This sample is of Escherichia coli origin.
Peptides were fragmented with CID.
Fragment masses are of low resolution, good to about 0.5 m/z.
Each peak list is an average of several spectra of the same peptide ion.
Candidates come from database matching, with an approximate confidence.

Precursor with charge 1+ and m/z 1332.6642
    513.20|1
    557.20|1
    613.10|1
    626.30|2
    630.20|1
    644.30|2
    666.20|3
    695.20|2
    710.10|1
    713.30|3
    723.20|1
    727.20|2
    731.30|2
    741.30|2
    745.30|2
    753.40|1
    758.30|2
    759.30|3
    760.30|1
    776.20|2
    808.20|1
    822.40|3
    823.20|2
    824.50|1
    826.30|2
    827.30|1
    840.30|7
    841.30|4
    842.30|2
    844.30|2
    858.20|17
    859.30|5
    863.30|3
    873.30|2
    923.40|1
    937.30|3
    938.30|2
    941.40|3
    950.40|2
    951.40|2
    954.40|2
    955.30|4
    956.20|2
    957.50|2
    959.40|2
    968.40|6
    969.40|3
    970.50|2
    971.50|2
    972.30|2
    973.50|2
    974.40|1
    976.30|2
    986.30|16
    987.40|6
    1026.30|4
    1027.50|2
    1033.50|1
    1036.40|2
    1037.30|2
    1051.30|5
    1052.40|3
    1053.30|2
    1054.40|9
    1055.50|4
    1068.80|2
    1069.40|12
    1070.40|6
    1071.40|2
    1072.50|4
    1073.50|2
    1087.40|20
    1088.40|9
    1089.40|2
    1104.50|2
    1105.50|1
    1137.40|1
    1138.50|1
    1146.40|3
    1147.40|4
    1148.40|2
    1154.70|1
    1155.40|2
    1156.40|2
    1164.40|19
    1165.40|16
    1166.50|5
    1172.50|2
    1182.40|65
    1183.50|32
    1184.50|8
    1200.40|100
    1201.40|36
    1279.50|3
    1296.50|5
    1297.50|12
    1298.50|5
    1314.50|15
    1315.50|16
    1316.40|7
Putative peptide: IDQLSSDVQTLN
Estimated probability: 99%
Molecular formula: C55H93N15O23 | Matched intensity: 57% | Bonds covered: 4 of 11 | From protein: Major outer membrane lipoprotein Lpp (lpp, P69776)
Ions assigned: 858.20 is b8 | 859.30 is b8 13C | 986.30 is b9 | 987.40 is b9 13C | 1069.40 is b10-H2O | 1070.40 is b10-H2O 13C | 1087.40 is b10 | 1088.40 is b10 13C | 1182.40 is b11-H2O | 1183.50 is b11-H2O 13C | 1200.40 is b11 | 1201.40 is b11 13C | 1314.50 is p-H2O | 1315.50 is p-NH3